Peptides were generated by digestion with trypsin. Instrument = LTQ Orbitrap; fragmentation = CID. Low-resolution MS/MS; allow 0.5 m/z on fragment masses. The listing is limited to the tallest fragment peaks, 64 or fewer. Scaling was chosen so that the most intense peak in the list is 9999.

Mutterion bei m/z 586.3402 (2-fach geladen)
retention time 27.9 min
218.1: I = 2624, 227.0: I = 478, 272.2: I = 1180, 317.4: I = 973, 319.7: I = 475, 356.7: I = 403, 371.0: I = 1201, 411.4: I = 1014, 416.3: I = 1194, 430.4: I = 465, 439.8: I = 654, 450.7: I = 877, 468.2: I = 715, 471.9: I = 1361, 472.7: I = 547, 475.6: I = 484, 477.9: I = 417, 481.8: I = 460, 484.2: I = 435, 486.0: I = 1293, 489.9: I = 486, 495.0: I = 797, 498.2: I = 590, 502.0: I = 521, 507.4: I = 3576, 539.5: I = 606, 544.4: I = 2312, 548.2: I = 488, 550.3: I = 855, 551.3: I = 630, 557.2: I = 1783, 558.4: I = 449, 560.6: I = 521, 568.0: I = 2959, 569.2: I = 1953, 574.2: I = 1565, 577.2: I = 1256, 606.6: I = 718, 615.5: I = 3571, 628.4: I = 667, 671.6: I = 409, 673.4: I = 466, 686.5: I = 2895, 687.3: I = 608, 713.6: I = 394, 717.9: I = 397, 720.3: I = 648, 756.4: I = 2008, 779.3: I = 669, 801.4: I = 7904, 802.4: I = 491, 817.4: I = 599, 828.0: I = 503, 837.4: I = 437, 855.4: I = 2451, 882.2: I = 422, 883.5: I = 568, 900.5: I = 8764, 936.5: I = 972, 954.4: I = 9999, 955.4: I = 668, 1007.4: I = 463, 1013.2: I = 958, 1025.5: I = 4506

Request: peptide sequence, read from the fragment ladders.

Precursor: m/z 586.3402; charge: 2+; neutral mass: 1170.666 Da.

Reading the y ions from the C-terminus, with water plus a proton (19.018) as the start:
y2 218.1: +199.1 = a gap, perhaps A + K/Q
y3 317.4: +99.3 = V
y4 416.3: +98.9 = V
y5 544.4: +128.1 = K/Q
y6 615.5: +71.1 = A
y7 686.5: +71.0 = A
y8 801.4: +114.9 = D
y9 900.5: +99.1 = V
From the last y ion up to MH+: 271.2 = a gap, perhaps D + R

b series, reading in from the N-terminus, initial value a proton (1.007):
b(n) 272.2: +271.2 = a gap, perhaps D + R
b(n) 371.0: +98.8 = V
b(n) 486.0: +115.0 = D
b(n) 557.2: +71.2 = A
b(n) 628.4: +71.2 = A
b(n) 756.4: +128.0 = K/Q
b(n) 855.4: +99.0 = V
b(n) 954.4: +99.0 = V
b(n) 1025.5: +71.1 = A
From the last b ion up to MH+ less water: 128.2 = K/Q

Reading, N- to C-terminus: {271.2}VDAA(K/Q)VVA(K/Q) (unresolved stretches are given as masses).

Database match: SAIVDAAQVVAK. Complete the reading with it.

271.2 = SAI (calculated 271.153)
The peptide's calculated mass is 1170.661 Da.

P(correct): 99%
Fragment annotation: 218.1: y2, 272.2: b3, 317.4: y3, 371.0: b4, 416.3: y4, 450.7: y9^2, 468.2: b5-18, 486.0: b5, 507.4: y10^2, 544.4: y5, 557.2: b6, 558.4: b6 isotope, 577.2: precursor-18^2, 615.5: y6, 628.4: b7, 686.5: y7, 687.3: y7 isotope, 756.4: b8, 801.4: y8, 802.4: y8 isotope, 837.4: b9-18, 855.4: b9, 883.5: y9-17, 900.5: y9, 936.5: b10-18, 954.4: b10, 955.4: b10 isotope, 1007.4: b11-18, 1025.5: b11